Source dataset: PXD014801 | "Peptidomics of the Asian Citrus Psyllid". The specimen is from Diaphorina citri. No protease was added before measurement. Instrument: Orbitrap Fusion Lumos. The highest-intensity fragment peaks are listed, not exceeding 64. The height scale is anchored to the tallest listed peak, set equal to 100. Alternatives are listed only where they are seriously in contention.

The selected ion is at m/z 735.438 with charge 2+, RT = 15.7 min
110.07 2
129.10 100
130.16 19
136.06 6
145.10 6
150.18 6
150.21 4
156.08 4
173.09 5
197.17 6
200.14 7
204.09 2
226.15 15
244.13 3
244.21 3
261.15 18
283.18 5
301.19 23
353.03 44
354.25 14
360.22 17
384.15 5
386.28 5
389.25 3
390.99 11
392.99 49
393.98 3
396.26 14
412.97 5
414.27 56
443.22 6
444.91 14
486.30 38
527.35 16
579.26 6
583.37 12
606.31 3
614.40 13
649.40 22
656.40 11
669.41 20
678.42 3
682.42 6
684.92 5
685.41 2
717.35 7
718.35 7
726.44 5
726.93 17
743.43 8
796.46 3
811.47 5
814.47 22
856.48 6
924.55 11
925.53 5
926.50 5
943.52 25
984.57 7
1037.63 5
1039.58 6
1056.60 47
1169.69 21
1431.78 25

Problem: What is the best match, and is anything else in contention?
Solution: TAKILEAEKPKKN, 99%

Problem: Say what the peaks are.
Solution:
a2	145.10
b2	173.09
int AK	200.14
int KP	226.15
y2-NH3	244.13
y2	261.15
b3-H2O	283.18
b3	301.19
int KPK	354.25
y3	389.25
b4-H2O	396.26
b4	414.27
int LEAE	443.22
y4	486.30
b5	527.35
y5	614.40
y11^2+	649.40
b6	656.40
b12^2+	669.41
y12^2+	684.92
precursor-H2O^2+	726.44
precursor-NH3^2+	726.93
y6	743.43
y7-H2O	796.46
y7	814.47
b8	856.48
y8-NH3	926.50
y8	943.52
b9	984.57
y9-NH3	1039.58
y9	1056.60
y10	1169.69

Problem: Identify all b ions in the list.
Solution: b2, b3, b4, b5, b6, b8, b9 and b12.